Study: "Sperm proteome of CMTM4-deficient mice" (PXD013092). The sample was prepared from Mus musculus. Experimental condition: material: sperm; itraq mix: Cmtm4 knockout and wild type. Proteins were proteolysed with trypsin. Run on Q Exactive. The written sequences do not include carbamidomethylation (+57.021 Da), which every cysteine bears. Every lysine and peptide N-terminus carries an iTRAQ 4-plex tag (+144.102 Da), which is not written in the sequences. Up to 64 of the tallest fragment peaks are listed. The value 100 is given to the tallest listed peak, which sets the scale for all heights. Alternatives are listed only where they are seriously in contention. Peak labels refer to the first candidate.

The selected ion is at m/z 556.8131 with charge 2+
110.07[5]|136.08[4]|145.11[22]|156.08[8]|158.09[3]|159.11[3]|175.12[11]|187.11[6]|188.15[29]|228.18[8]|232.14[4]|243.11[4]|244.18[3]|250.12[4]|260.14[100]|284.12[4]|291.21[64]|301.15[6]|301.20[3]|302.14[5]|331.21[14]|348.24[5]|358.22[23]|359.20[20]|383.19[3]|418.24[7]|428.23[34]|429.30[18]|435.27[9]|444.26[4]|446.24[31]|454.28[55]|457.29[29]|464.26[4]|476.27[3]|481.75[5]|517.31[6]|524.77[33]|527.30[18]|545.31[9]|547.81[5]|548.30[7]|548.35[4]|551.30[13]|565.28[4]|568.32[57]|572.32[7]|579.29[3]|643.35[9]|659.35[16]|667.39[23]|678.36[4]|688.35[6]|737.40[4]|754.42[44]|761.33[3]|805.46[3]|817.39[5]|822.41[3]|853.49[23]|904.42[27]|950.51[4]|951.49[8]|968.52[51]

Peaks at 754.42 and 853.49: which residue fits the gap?
Peak-to-peak difference 99.07; matches valine (V), residue mass 99.07.

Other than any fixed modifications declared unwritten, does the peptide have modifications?
No, there is none to report.

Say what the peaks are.
136.08	immonium Y
145.11	intact tag
159.11	VS-CO internal
187.11	VS internal
232.14	a_1
260.14	b_1
291.21	y_1
301.15	SVN internal
331.21	a_2
359.20	b_2
418.24	a_3
428.23	b_3-H2O
446.24	b_3
454.28	y_2
517.31	a_4
527.30	b_4-H2O
545.31	b_4
547.81	parent-H2O++
548.30	parent-NH3++
551.30	y_3-NH3
568.32	y_3
659.35	b_5
667.39	y_4
737.40	y_5-NH3
754.42	y_5
822.41	b_6
853.49	y_6

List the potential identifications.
{"DVSVNYK": "99%"}

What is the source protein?
Sulfide:quinone oxidoreductase, mitochondrial (Sqor, Q9R112), residues 254 to 260.

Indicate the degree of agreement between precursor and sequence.
The mass error is -0.1 ppm, as the calculated m/z is 556.8131.

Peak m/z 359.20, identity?
m/z 359.20 is b_2: the first 2 residues (DV), charge 1+.

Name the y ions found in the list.
y1, y2, y3, y4, y5 and y6.